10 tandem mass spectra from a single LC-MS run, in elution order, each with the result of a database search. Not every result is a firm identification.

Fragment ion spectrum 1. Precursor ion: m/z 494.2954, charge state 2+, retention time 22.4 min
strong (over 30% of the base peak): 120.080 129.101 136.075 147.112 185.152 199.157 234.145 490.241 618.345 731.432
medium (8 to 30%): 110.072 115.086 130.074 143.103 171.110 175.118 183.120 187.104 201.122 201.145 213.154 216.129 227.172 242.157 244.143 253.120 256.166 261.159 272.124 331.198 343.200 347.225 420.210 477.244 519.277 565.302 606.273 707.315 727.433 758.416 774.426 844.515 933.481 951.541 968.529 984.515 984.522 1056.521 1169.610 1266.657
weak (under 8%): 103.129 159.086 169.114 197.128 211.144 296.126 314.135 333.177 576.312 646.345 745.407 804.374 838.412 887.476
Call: AAILVVSADK via the M+1 peak
Confidence in the match: 0.90
Chemical formula: C44H79N11O14
Monoisotopic mass: 985.5808 Da
Explained intensity: 29%
What each peak is: a2+ at 115.09; y1-H2O+ at 129.10; y1+ at 147.11; b3+ at 256.17; y3+ at 333.18; y4+ at 420.21; y5+ at 519.28; y6+ at 618.35; y7+ at 731.43; y8+ at 844.52

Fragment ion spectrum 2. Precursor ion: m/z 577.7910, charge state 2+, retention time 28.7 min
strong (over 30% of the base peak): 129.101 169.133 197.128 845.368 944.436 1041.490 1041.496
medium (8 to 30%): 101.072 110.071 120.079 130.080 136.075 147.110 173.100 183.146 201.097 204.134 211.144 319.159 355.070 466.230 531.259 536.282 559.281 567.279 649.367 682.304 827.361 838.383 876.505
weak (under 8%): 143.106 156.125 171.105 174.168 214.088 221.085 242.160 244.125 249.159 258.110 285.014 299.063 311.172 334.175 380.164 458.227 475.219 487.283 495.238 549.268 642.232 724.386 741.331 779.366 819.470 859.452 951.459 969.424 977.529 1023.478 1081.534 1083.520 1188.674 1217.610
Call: IPVYDTFN[Deamidated]GK
Confidence in the match: 0.99
Chemical formula: C54H79N11O17
Monoisotopic mass: 1153.5655 Da
Explained intensity: 60%
What each peak is: immonium F at 120.08; y1-H2O+ at 129.10; immonium Y at 136.08; internal PV-CO at 169.13; a2+ at 183.15; internal PV at 197.13; y2+ at 204.13; b2+ at 211.14; y3+ at 319.16; y4+ at 466.23; internal PVYD at 475.22; y5-H2O+ at 549.27; y5+ at 567.28; y6+ at 682.30; y7-H2O+ at 827.36; y7+ at 845.37; y8+ at 944.44; y9-H2O+ at 1023.48; y9+ at 1041.49

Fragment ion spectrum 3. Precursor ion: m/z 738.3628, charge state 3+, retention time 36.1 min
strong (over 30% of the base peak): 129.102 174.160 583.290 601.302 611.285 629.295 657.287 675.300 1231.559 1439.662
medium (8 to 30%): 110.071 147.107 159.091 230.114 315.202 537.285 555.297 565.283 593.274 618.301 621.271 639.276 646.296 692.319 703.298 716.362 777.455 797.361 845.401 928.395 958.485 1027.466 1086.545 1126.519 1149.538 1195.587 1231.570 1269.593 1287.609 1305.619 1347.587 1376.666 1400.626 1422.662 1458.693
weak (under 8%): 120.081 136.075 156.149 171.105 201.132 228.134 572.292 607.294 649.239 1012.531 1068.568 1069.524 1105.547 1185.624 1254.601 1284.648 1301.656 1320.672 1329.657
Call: VFHPSDNMVVQIENADTPAK via the M+1 peak
Confidence in the match: 0.90
Chemical formula: C96H150N26O32S
Monoisotopic mass: 2211.0630 Da
Explained intensity: 20%
What each peak is: immonium H at 110.07; immonium F at 120.08; y1-H2O+ at 129.10; y3+ at 315.20; y7+ at 716.36; b7+ at 797.36; y8+ at 845.40; b8+ at 928.40; y9+ at 958.49; b9+ at 1027.47; y10-NH3+ at 1069.52; y10+ at 1086.55; b10+ at 1126.52; y11+ at 1185.62; b11+ at 1254.60

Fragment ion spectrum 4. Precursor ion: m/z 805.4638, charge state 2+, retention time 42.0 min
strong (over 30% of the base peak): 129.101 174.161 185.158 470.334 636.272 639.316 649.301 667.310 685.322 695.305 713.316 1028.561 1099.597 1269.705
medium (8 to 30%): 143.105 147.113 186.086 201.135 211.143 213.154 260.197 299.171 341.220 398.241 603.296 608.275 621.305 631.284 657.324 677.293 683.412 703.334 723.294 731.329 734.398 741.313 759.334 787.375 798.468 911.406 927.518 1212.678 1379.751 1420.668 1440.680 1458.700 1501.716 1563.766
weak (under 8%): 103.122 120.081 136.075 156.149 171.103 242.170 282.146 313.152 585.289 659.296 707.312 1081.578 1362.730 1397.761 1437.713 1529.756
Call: LVQGLATENN[Deamidated]VPLIK
Confidence in the match: 0.50
Alternative assignments: LVQGLATEN[Deamidated]NVPLIK, 0.45
What each peak is, taking the likeliest candidate: y1-H2O+ at 129.10; y1+ at 147.11; y2+ at 260.20; internal QGL at 299.17; b3+ at 341.22; b4+ at 398.24; y4+ at 470.33; b7+ at 683.41; y7+ at 798.47; y8+ at 927.52; y9+ at 1028.56; y10-H2O+ at 1081.58; y10+ at 1099.60; y11+ at 1212.68; y12+ at 1269.71; y13-H2O+ at 1379.75; y13+ at 1397.76

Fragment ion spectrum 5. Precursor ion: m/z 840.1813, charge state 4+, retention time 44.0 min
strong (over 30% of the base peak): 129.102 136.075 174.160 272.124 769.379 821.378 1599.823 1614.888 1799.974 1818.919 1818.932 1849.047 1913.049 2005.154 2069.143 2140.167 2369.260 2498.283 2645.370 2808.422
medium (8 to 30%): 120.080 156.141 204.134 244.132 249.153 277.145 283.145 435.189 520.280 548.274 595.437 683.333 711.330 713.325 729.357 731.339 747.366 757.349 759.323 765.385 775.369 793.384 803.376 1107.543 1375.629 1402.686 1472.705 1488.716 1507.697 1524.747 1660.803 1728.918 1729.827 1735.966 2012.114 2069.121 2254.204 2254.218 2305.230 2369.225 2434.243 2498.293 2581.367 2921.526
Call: DGVYLYFEDNAGVIVNPKGEM[Oxidation]KGSAITGPVAK via the M+2 peak
Confidence in the match: 0.65
Alternative assignments: DGVYLYFEDNAGVIVNP[Oxidation]KGEMKGSAITGPVAK via the M+2 peak, 0.10; DGVYLYFEDNAGVIVNPKGEMKGSAITGP[Oxidation]VAK via the M+2 peak, 0.10
What each peak is, taking the likeliest candidate: immonium F at 120.08; y1-H2O+ at 129.10; immonium Y at 136.08; a3+ at 244.13; b3+ at 272.12; b4+ at 435.19; a5+ at 520.28; b5+ at 548.27; b6+ at 711.33; y18-CH4SO+ at 1735.97; y18+ at 1799.97; y19-CH4SO+ at 1849.05; y19+ at 1913.05; y21-CH4SO+ at 2005.15; y20+ at 2012.11; y21+ at 2069.14; y22+ at 2140.17; y23+ at 2254.22; y24+ at 2369.26; y25+ at 2498.29; y26-CH4SO+ at 2581.37; y26+ at 2645.37; y27+ at 2808.42; y28+ at 2921.53

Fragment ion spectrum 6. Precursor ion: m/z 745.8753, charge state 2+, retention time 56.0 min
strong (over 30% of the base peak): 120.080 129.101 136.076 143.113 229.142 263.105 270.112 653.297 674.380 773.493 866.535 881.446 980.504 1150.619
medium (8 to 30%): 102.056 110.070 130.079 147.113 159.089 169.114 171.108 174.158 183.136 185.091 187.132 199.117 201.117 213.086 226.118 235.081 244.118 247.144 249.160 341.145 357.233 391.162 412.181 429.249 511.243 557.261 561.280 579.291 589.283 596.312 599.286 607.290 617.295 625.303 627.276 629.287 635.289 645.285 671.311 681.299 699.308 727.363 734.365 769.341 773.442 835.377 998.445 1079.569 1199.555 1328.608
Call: DPGAAVVFIN[Ammonia-loss]DYVK
Confidence in the match: 0.35
What each peak is: immonium F at 120.08; y1-H2O+ at 129.10; immonium Y at 136.08; y1+ at 147.11; a2+ at 185.09; b2+ at 213.09; internal PGA at 226.12; b3+ at 270.11; b4+ at 341.15; b5+ at 412.18; b6+ at 511.24; y6+ at 734.37; y7+ at 881.45; y8+ at 980.50; y9+ at 1079.57; y10+ at 1150.62

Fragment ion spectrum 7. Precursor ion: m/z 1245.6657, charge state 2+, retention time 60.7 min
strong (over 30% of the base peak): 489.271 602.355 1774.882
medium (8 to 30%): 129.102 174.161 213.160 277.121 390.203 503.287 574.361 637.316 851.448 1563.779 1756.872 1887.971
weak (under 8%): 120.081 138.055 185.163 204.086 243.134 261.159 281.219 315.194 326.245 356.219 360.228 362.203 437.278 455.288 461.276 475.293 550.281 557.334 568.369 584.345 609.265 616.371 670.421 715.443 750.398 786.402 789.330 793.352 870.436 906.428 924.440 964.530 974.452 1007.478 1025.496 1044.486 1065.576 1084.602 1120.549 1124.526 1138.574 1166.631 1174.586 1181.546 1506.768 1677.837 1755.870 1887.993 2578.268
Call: VLFEIIPNGPNETTITLSSTTNK via the M+1 peak
Confidence in the match: 0.99
Chemical formula: C110H181N27O38
Monoisotopic mass: 2488.3061 Da
Explained intensity: 79%
What each peak is: immonium F at 120.08; y1-H2O+ at 129.10; a2+ at 185.16; b2+ at 213.16; internal EI at 243.13; y2+ at 261.16; internal FE at 277.12; internal EII at 356.22; b3+ at 360.23; y3+ at 362.20; internal LFE at 390.20; a4+ at 461.28; b4+ at 489.27; internal LFEI at 503.29; y5+ at 550.28; a5+ at 574.36; b5-H2O+ at 584.35; b5+ at 602.36; internal PNGPNE at 609.27; y6+ at 637.32; b6+ at 715.44; y7+ at 750.40; y8+ at 851.45; y9+ at 964.53; y10+ at 1065.58; y11+ at 1166.63; y14+ at 1506.77; y15+ at 1563.78; y16+ at 1677.84; y17-H2O+ at 1756.87; y17+ at 1774.88; y18+ at 1887.97

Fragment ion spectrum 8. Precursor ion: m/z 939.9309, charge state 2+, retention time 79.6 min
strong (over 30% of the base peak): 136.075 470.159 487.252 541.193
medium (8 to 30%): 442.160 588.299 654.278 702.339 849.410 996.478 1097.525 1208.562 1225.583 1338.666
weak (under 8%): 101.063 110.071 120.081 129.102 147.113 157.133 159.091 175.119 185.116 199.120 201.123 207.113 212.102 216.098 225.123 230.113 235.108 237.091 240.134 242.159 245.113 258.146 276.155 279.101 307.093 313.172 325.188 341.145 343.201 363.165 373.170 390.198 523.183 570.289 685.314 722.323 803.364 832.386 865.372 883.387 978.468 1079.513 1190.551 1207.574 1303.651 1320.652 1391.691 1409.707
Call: [Formyl]-DYYALQTFFNTPNEK
Confidence in the match: 0.90
Chemical formula: C87H119N19O28
Monoisotopic mass: 1877.8472 Da
Explained intensity: 92%
What each peak is: immonium F at 120.08; y1-H2O+ at 129.10; immonium Y at 136.08; y1+ at 147.11; internal YA-CO at 207.11; internal PN at 212.10; internal NT at 216.10; internal QT at 230.11; internal YA at 235.11; y2-H2O+ at 258.15; y2+ at 276.16; a2+ at 279.10; b2+ at 307.09; internal PNE at 341.15; internal FNT at 363.17; y3-NH3+ at 373.17; y3+ at 390.20; a3+ at 442.16; b3+ at 470.16; y4+ at 487.25; b4-H2O+ at 523.18; b4+ at 541.19; y5-H2O+ at 570.29; y5+ at 588.30; b5+ at 654.28; y6-NH3+ at 685.31; y6+ at 702.34; y7-NH3+ at 832.39; y7+ at 849.41; b7-H2O+ at 865.37; b7+ at 883.39; y8-H2O+ at 978.47; y8+ at 996.48; y9-H2O+ at 1079.51; y9+ at 1097.53; y10-H2O+ at 1207.57; y10-NH3+ at 1208.56; y10+ at 1225.58; y11-H2O+ at 1320.65; y11+ at 1338.67; y12-H2O+ at 1391.69; y12+ at 1409.71

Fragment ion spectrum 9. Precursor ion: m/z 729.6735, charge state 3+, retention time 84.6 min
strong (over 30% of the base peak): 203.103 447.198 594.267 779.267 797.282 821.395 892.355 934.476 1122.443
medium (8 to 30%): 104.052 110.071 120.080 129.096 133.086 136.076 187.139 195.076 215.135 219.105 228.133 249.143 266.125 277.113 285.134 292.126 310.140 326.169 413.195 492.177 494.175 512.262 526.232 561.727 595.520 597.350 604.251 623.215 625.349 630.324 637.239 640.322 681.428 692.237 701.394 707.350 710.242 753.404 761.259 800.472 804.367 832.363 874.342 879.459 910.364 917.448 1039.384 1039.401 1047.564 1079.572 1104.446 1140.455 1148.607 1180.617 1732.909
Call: M[Oxidation]SQMESSIETIINIFHQY
Confidence in the match: 0.60
Alternative assignments: MSQM[Oxidation]ESSIETIINIFHQY, 0.35
What each peak is, taking the likeliest candidate: immonium M at 104.05; immonium H at 110.07; immonium F at 120.08; immonium Y at 136.08; internal IN at 228.13; internal HQ at 266.13; internal FH at 285.13; y2+ at 310.14; internal FHQ at 413.20; y3+ at 447.20; b4+ at 494.18; internal NIFH at 512.26; y4+ at 594.27; b5+ at 623.22; y10-H2O++ at 630.32; b6-H2O+ at 692.24; y5+ at 707.35; b6+ at 710.24; b7-H2O+ at 779.27; b7+ at 797.28; y6-NH3+ at 804.37; y6+ at 821.40; b8-H2O+ at 892.36; b8+ at 910.36; y7-NH3+ at 917.45; y7+ at 934.48; b9+ at 1039.40; y8+ at 1047.56; b10-H2O+ at 1122.44; b10+ at 1140.46; y9+ at 1148.61

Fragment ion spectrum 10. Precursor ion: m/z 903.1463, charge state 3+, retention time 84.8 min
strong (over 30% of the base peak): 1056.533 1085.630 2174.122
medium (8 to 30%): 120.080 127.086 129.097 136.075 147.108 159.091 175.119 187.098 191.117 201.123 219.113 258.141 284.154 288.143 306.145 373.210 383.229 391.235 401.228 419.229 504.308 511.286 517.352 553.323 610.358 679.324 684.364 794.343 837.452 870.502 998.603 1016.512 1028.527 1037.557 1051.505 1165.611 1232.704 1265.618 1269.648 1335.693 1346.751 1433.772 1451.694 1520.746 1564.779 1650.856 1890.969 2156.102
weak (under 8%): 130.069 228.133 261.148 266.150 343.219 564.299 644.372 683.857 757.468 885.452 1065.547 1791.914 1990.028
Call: RADELVSVGEPMAALQSLFDLLSSR via the M+3 peak
Confidence in the match: 0.75
What each peak is: immonium F at 120.08; y1+ at 175.12; y7++ at 419.23; b6+ at 684.36; y7+ at 837.45; y9+ at 1037.56; b10+ at 1056.53; b20++ at 1065.55; y10+ at 1165.61

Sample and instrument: Enzymatic digestion was performed using trypsin.